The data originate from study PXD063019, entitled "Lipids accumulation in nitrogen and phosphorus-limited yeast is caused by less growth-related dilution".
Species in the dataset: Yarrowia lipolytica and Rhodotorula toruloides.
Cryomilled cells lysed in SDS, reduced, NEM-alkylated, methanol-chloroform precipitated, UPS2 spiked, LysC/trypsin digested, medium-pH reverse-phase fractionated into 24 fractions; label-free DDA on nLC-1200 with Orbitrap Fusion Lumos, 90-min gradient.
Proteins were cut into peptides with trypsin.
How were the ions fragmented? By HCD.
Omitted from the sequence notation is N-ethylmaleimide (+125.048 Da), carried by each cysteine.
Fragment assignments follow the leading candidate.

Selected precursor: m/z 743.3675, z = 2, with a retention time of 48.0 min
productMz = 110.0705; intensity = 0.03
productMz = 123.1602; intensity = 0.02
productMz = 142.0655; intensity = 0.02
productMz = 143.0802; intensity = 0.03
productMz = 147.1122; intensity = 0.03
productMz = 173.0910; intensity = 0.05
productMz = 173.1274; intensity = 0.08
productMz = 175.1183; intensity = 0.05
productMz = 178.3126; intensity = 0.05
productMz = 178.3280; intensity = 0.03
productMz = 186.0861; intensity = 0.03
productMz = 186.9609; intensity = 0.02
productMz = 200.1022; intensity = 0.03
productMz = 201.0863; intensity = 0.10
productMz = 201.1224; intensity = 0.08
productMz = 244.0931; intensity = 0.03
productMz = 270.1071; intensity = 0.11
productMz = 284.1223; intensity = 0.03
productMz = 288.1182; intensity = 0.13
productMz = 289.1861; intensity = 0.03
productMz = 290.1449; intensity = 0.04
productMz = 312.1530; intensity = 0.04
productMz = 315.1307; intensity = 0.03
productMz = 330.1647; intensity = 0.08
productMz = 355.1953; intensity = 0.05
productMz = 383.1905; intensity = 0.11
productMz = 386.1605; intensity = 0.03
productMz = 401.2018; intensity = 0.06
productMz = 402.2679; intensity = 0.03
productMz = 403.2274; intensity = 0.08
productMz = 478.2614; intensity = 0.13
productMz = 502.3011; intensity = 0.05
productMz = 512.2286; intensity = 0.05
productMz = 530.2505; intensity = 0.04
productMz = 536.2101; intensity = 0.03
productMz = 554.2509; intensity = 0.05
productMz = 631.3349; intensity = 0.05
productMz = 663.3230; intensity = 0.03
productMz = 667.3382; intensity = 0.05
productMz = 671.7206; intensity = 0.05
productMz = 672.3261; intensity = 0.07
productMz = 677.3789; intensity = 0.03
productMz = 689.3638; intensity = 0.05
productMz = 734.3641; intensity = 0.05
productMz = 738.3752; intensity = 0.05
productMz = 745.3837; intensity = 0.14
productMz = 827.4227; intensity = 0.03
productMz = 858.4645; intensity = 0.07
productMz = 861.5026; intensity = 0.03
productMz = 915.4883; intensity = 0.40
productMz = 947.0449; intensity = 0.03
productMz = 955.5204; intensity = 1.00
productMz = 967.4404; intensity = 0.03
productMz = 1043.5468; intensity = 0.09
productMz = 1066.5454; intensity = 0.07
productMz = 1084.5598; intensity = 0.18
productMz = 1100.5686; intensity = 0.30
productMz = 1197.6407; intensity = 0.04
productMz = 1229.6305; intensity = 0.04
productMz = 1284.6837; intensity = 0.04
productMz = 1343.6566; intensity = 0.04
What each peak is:
ion	m/z
y1	175.1183
y2	290.1449
y3	403.2274
y4	502.3011
y5	631.3349
y6	745.3837
y7	858.4645
y8	915.4883
y9	1043.5468
y10	1100.5686
y11	1229.6305
y13	1343.6566
y13^2	672.3261
b2	143.0802
b3	200.1022
b5	386.1605
y13-H2O^2	663.3230
p-H2O^2	734.3641
int(AGG)	186.0861
int(GGE)	244.0931
int(EGQ)	315.1307
Match: AAGGEGQGLNEVLDR
Conf.: near certain
Formula: C60H100N20O24
Calculated monoisotopic mass: 1484.7219 Da
Intensity explained: 35%
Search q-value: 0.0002
Protein's organism: Rhodotorula toruloides
Neutral mass: 1484.720 Da
Order taken from the database: none